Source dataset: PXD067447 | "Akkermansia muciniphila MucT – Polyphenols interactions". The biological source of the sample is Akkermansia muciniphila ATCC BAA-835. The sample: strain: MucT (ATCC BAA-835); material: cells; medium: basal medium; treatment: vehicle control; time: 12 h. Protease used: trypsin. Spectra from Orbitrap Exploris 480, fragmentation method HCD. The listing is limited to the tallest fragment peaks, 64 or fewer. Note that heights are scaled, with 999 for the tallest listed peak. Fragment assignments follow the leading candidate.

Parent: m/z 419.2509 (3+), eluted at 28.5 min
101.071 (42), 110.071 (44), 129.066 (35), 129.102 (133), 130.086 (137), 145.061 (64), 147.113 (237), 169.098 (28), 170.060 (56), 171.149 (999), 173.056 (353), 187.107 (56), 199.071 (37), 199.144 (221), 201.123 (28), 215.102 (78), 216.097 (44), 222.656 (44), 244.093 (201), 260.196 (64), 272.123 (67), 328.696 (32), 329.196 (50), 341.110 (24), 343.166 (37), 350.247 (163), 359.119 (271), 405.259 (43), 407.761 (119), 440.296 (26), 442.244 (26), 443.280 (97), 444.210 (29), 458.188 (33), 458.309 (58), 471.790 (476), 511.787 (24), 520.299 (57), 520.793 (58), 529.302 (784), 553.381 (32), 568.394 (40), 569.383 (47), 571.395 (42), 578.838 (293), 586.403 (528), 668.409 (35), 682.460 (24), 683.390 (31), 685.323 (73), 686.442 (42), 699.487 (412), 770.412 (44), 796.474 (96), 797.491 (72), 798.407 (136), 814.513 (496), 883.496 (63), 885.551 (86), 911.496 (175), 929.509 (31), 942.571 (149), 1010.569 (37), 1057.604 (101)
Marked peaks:
y1	147.113
y2	260.196
y5	586.403
y6	699.487
y6++	350.247
y7	814.513
y7++	407.761
y8	885.551
y8++	443.280
y9	942.571
y9++	471.790
y10	1057.604
y10++	529.302
y11++	578.838
b2	199.144
y1-H2O	129.102
y1-NH3	130.086
y6-NH3	682.460
y7-NH3	797.491
y10-H2O++	520.299
y10-NH3++	520.793
a2	171.149
internal GA-CO	101.071
internal GA	129.066
internal DG-CO	145.061
internal DG	173.056
internal VD-CO	187.107
internal VD	215.102
internal DGA	244.093
internal VDG	272.123
internal DGAD	359.119
internal IGRL	440.296
Shortlist: {"VVDGADIGRLLK": "secure, 99%"}
Modifications: none | Bond coverage: 9 of 11 | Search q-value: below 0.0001 | Organism: Akkermansia muciniphila | Observed mass: 1254.731 Da